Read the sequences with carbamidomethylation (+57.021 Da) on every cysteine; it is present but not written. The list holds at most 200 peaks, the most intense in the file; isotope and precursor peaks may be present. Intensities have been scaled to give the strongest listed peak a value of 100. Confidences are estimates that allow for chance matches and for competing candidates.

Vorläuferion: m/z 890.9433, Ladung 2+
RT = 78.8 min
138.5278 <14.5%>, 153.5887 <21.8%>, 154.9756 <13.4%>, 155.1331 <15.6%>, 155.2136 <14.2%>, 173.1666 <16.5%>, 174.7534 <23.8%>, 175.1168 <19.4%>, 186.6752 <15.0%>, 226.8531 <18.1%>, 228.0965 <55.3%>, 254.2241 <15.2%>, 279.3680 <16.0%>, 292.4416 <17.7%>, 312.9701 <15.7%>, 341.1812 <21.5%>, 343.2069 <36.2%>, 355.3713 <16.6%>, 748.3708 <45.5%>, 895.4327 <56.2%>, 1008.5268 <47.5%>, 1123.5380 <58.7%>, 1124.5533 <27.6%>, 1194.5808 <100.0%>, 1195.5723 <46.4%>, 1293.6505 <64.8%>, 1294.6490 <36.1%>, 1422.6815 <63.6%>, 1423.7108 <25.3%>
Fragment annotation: y1 175.1168; y3 343.2069; y6 748.3708; y7 895.4327; y8 1008.5268; y9 1123.5380; y10 1194.5808; y11 1293.6505; y12 1422.6815; b3-H2O 228.0965; b4-H2O 341.1812; y11 M+1 1294.6490
Top candidate: GTSIEVADLFYNQPAR [almost certain, 99%]
Elemental formula: C79H121N21O26 | Calculated monoisotopic mass: 1779.8792 Da | Backbone bonds with an ion: 9 of 15 | Protein match: DNA mismatch repair protein MutL (mutL, A0A0K2GGW3) | Residues: 147-162 | Protein's organism: Nitrospira moscoviensis | Observed mass: 1779.872 Da | Order not fixed by the main ion series: G1-I4, Y11-Q13, P14-A15

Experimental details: Species: Nitrospira moscoviensis. Peptides were generated by digestion with trypsin. Instrument for these spectra: Q Exactive.